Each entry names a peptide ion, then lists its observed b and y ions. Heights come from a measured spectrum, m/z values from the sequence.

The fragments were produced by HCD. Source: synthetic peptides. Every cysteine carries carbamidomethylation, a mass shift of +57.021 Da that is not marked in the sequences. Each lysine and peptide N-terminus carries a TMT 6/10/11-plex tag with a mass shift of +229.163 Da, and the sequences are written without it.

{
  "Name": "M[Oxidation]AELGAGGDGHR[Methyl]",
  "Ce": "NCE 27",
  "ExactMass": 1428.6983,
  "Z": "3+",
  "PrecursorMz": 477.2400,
  "MZ": [612.285,577.285,747.391,306.646,740.343,370.675,342.165,555.263,690.369,383.215,448.243,278.135,818.428,498.242,427.217,189.135,249.625,377.206,853.427,192.111],
  "i": [1.000,0.680,0.640,0.500,0.470,0.430,0.360,0.260,0.250,0.200,0.170,0.140,0.130,0.110,0.080,0.070,0.070,0.050,0.050,0.040],
  "annotation": ["y6","b3","b5","y6^2+","y8","y8^2+","y7^2+","y5","b4","y3","b2","y5^2+","b6","y4","y9^2+","y1","y4^2+","b1","y9","y3^2+"]
}

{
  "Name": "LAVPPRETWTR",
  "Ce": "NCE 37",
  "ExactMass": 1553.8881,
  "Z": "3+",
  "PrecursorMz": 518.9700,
  "MZ": [513.360,175.119,414.291,343.254,521.775,606.828,640.372,692.336,690.896,563.294,547.332,571.309,432.287,462.246,496.808,276.167,1042.543,473.249],
  "i": [1.000,0.830,0.790,0.280,0.270,0.250,0.230,0.230,0.220,0.160,0.110,0.100,0.090,0.080,0.070,0.060,0.060,0.030],
  "annotation": ["b3","y1","b2","b1","y8^2+","y10^2+","b9^2+","y5","b10^2+","y4","b8^2+","y9^2+","b6^2+","y3","b7^2+","y2","y8","y7^2+"]
}

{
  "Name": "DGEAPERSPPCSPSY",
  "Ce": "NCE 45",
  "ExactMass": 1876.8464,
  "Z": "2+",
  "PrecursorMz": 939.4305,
  "MZ": [531.261,602.298,345.197,366.166,807.334,699.351,269.113,402.219,453.198,828.394,492.751,710.281,182.081,1050.467,1533.664,536.267,1276.563,1347.600,713.335,894.366,633.320,984.495],
  "i": [1.000,0.700,0.510,0.480,0.310,0.280,0.220,0.200,0.180,0.160,0.100,0.090,0.080,0.050,0.050,0.040,0.040,0.040,0.030,0.030,0.020,0.020],
  "annotation": ["b3","b4","b1","y3","y7","b5","y2","b2","y4","b6","b7^2+","y6","y1","y9","y14","b8^2+","y11","y12","b11^2+","y8","b10^2+","b7"]
}

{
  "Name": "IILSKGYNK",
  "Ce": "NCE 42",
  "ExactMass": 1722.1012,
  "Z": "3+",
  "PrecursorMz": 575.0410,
  "MZ": [343.254,456.338,690.934,710.403,376.276,569.422,634.392,490.319,577.850,653.382,656.454,534.334,507.360,674.424,1154.693,535.871,617.402,1267.777,1067.661,1380.861],
  "i": [1.000,0.590,0.460,0.400,0.340,0.280,0.280,0.270,0.250,0.120,0.120,0.100,0.070,0.070,0.060,0.050,0.050,0.030,0.020,0.020],
  "annotation": ["b1","b2","y8^2+","y4","y1","b3","y7^2+","y2","y6^2+","y3","b4","y5^2+","b5^2+","b8^2+","y6","b6^2+","b7^2+","y7","y5","y8"]
}

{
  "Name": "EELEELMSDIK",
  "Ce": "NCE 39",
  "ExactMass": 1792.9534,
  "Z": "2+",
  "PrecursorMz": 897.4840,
  "MZ": [489.360,488.255,859.425,376.276,730.382,1305.608,359.213,972.509,601.339,691.419,822.459,935.543,1103.549,604.387,1064.586,1193.629,1190.581,1418.692,1435.755],
  "i": [1.000,0.620,0.610,0.560,0.390,0.380,0.370,0.370,0.280,0.250,0.220,0.150,0.150,0.120,0.110,0.100,0.050,0.040,0.040],
  "annotation": ["y2","b2","b5","y1","b4","b9","b1","b6","b3","y4","y5","y6","b7","y3","y7","y8","b8","b10","y10"]
}

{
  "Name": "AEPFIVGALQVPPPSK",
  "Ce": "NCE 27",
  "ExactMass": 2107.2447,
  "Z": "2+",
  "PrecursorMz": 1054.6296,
  "MZ": [754.466,1354.793,430.250,657.413,886.524,787.455,1255.725,853.534,1014.582,560.361,1127.666,674.371,981.593,1222.736,301.207,376.276,943.545,1094.677,1321.804],
  "i": [1.000,0.240,0.130,0.090,0.090,0.080,0.080,0.060,0.050,0.040,0.040,0.030,0.030,0.030,0.020,0.020,0.020,0.020,0.020],
  "annotation": ["y5","b11","b2","y4","b6","b5","b10","y6","b8","y3","b9","b4","y7","y10","b1","y1","b7","y8","y11"]
}

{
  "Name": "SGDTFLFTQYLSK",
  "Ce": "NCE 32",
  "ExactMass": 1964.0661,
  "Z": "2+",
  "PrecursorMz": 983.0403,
  "MZ": [489.251,463.308,376.276,850.451,737.367,576.392,968.561,739.455,590.298,997.519,1115.630,317.202,867.514,1098.567,374.224,1226.625,1228.714,1476.830,1389.689,1375.782,1502.773],
  "i": [1.000,0.540,0.380,0.300,0.280,0.260,0.240,0.220,0.180,0.180,0.170,0.140,0.120,0.070,0.060,0.060,0.060,0.050,0.030,0.020,0.020],
  "annotation": ["b3","y2","y1","b6","b5","y3","y6","y4","b4","b7","y7","b1","y5","b8","b2","b9","y8","y10","b10","y9","b11"]
}

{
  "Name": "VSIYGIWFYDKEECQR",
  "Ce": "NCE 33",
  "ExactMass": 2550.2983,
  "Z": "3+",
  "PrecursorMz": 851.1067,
  "MZ": [749.440,539.779,862.524,416.271,329.239,175.119,529.355,692.418,845.398,1112.041,463.208,592.251,1078.551,1048.603,1356.641,1689.789,1503.710,678.824,1011.983,1193.578,1473.762,930.451,721.293,752.359,1189.101,1358.735,980.535,1195.671,597.293,1045.056,916.013,1068.525,1859.895,303.178],
  "i": [1.000,0.940,0.720,0.620,0.610,0.580,0.450,0.310,0.280,0.280,0.250,0.240,0.240,0.230,0.210,0.200,0.190,0.160,0.160,0.150,0.140,0.130,0.110,0.110,0.110,0.110,0.100,0.100,0.080,0.080,0.070,0.070,0.070,0.030],
  "annotation": ["b5","y6^2+","b6","b2","b1","y1","b3","b4","y10^2+","y15^2+","y3","y4","y6","b7","y8","y10","y9","y8^2+","y13^2+","y7","b10","y12^2+","y5","y9^2+","b15^2+","b9","b12^2+","b8","y7^2+","b13^2+","b11^2+","y14^2+","y12","y2"]
}

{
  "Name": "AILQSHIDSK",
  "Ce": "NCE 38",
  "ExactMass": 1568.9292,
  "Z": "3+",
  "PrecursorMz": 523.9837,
  "MZ": [578.335,463.308,691.419,742.466,655.434,527.375,414.291,376.276,440.266,301.207,414.742,554.322,828.478,879.525,915.510,458.258,496.808,578.830,597.838,635.372],
  "i": [1.000,0.640,0.600,0.600,0.530,0.430,0.420,0.200,0.170,0.140,0.130,0.080,0.060,0.040,0.040,0.030,0.020,0.020,0.010,0.010],
  "annotation": ["y3","y2","y4","b5","b4","b3","b2","y1","b6^2+","b1","y5^2+","b8^2+","y5","b6","y6","y6^2+","b7^2+","y8^2+","b9^2+","y9^2+"]
}

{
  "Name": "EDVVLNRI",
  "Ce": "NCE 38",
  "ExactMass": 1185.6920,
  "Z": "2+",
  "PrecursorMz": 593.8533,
  "MZ": [474.240,672.377,573.308,713.467,528.306,785.461,359.213,828.494,899.504,402.246,614.398,515.330,288.203,132.102],
  "i": [1.000,0.980,0.700,0.590,0.470,0.410,0.240,0.220,0.170,0.150,0.140,0.080,0.070,0.040],
  "annotation": ["b2","b4","b3","y6","b7^2+","b5","b1","y7","b6","y3","y5","y4","y2","y1"]
}

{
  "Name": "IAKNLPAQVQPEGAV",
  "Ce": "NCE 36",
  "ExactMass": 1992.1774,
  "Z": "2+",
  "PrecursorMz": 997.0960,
  "MZ": [647.916,761.479,697.450,472.240,998.676,885.592,583.887,1294.825,771.549,1393.893,1521.952,343.254,1166.766,414.291,375.187,874.527,118.086,600.299,903.038,1095.729,189.123,246.145,938.556],
  "i": [1.000,0.490,0.460,0.380,0.320,0.290,0.280,0.170,0.100,0.100,0.100,0.080,0.070,0.040,0.030,0.030,0.020,0.020,0.020,0.020,0.010,0.010,0.010],
  "annotation": ["b8^2+","b10^2+","b9^2+","y5","b5","b4","b7^2+","b8","b3","b9","b10","b1","b7","b2","y4","b12^2+","y1","y6","b13^2+","b6","y2","y3","b14^2+"]
}